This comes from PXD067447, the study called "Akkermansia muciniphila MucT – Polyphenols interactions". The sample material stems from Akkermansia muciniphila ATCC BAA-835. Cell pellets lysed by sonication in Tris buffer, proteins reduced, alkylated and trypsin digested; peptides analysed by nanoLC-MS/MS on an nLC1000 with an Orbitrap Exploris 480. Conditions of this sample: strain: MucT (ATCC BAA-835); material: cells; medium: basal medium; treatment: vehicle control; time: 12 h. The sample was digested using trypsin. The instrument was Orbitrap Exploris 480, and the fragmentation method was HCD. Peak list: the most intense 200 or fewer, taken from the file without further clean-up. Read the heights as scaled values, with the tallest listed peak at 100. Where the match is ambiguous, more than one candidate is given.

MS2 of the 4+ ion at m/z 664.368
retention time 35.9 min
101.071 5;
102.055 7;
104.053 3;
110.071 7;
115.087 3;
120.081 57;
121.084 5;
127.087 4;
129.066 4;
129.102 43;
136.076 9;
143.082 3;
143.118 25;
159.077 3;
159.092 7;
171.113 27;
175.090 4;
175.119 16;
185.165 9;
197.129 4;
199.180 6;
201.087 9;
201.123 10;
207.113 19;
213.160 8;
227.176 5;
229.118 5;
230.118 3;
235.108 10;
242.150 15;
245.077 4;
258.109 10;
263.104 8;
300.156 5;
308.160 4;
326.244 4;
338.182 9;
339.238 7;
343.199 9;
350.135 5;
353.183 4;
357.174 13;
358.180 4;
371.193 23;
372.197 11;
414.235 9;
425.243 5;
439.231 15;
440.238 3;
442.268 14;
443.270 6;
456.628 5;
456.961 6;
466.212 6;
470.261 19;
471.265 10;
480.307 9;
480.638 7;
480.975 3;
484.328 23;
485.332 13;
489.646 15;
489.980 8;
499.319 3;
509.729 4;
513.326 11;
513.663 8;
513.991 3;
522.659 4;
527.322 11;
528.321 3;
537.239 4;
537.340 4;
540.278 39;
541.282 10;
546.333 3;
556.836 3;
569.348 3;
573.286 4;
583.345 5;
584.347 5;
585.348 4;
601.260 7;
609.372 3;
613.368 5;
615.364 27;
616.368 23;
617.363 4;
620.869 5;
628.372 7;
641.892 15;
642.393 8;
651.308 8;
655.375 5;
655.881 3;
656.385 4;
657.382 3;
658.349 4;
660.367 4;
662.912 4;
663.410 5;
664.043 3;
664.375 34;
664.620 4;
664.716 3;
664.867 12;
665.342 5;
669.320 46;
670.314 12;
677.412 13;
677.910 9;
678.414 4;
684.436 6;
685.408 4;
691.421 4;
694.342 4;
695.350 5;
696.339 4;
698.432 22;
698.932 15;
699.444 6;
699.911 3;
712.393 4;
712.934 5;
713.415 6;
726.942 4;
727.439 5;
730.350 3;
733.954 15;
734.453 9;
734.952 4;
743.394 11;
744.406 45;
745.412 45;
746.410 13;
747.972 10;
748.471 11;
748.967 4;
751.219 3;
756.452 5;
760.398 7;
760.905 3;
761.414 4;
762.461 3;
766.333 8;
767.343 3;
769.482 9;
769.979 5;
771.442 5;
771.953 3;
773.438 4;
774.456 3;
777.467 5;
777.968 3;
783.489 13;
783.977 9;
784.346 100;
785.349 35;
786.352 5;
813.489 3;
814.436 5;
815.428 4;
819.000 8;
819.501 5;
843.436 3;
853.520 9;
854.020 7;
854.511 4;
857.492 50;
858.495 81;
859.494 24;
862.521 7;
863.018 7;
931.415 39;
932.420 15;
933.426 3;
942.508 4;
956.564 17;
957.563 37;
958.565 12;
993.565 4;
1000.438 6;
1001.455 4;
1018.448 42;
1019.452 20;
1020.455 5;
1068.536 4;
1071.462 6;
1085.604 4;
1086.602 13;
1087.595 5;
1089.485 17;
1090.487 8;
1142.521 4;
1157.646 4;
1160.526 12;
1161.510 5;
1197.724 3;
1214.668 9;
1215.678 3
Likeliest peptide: AVKDLTDAKKVLIVAASFDETTYR, high, 99%
Modifications: none
Elemental formula: C119H196N30O38
Monoisotopic mass: 2653.4327 Da
Explained intensity: 44%
Backbone bonds with an ion: 18 of 23
Protein: Large ribosomal subunit protein uL4 (rplD, B2UMT9)
Location: 137-160
Protein's organism: Akkermansia muciniphila
Order taken from the database: A1-V2, K3-D4, K9-L12
Identified fragments: 102.055 Imm-E; 115.087 internal AA-CO; 120.081 Imm-F; 121.084 Imm-F 13C; 136.076 Imm-Y; 143.082 internal AA; 143.118 a2; 159.077 internal AS; 171.113 b2; 175.119 y1; 185.165 internal VL-CO; 199.180 internal LI-CO; 201.123 internal DL-CO; 207.113 internal SF-CO; 213.160 internal VL; 227.176 internal LI; 229.118 internal DL; 235.108 internal SF; 245.077 internal DE; 263.104 internal FD; 326.244 internal VLI; 338.182 y2; 343.199 internal VKD; 350.135 internal SFD; 414.235 b4; 439.231 y3; 440.238 y3 13C; 466.212 y7++; 509.729 y8++; 522.659 b15+++; 527.322 b5; 528.321 b5 13C; 540.278 y4; 541.282 y4 13C; 546.333 b16+++; 628.372 b6; 641.892 b12++; 642.393 b12++ 13C; 651.308 y5-H2O; 669.320 y5; 698.432 b13++; 698.932 b13++ 13C; 743.394 b7; 747.972 b14++; 748.471 b14++ 13C; 748.967 b14++ 13C2; 766.333 y6-H2O; 767.343 y6-H2O 13C; 783.489 b15++; 784.346 y6; 785.349 y6 13C; 786.352 y6 13C2; 814.436 b8; 819.000 b16++; 819.501 b16++ 13C; 853.520 b17-H2O++; 854.020 b17-H2O++ 13C; 862.521 b17++; 863.018 b17++ 13C; 931.415 y7; 932.420 y7 13C; 933.426 y7 13C2; 993.565 b19++; 1000.438 y8-H2O; 1018.448 y8; 1019.452 y8 13C; 1020.455 y8 13C2; 1089.485 y9; 1090.487 y9 13C; 1142.521 y10-H2O; 1160.526 y10
Likely also present: LGAEVLEMPVIR (2+), giving 242.150 b3; 371.193 b4; 470.261 b5; 484.328 y4; 583.345 b6; 615.364 y5; 744.406 y6; 857.492 y7; 956.564 y8; 1085.604 y9